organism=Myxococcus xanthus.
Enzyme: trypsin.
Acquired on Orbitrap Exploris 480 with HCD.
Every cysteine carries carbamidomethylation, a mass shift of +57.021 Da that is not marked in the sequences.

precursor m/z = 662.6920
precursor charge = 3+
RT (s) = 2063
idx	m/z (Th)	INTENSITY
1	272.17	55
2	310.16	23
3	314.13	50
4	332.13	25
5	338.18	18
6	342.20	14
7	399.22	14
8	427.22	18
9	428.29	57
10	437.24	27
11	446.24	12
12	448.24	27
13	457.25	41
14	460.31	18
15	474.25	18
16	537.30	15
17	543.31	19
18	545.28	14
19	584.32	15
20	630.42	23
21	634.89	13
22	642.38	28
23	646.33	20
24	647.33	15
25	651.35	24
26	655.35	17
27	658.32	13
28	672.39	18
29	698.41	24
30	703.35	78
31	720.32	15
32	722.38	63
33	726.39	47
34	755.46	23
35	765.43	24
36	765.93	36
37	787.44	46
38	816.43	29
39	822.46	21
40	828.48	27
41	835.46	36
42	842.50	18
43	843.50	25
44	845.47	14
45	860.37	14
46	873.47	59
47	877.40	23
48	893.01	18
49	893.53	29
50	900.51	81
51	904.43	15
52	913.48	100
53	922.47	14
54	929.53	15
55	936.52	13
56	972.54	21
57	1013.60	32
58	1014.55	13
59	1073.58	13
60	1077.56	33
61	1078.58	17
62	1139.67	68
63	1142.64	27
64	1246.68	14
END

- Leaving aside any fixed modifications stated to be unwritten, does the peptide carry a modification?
  No modifications to list.

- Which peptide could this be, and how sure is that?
  SLHVFAAFVTPLGTAANNR
Confidence: 0.99

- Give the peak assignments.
  338.18 [b3] | 437.24 [b4] | 448.24 [y9-H2O 2+] | 457.25 [y9 2+] | 474.25 [y4] | 537.30 [b10 2+] | 545.28 [y5] | 584.32 [b5] | 646.33 [y6] | 655.35 [b6] | 703.35 [y7] | 726.39 [b7] | 816.43 [y8] | 845.47 [a8] | 873.47 [b8] | 913.48 [y9] | 972.54 [b9] | 1014.55 [y10] | 1073.58 [b10]
Likely interfering peptide: AMEFLQKPLSSLVDPIAK, charge 3, m/z 663.04; its peaks: 332.13 [b3] | 428.29 [y4] | 543.31 [y5] | 642.38 [y6] | 842.50 [y8] | 929.53 [y9] | 1139.67 [y11]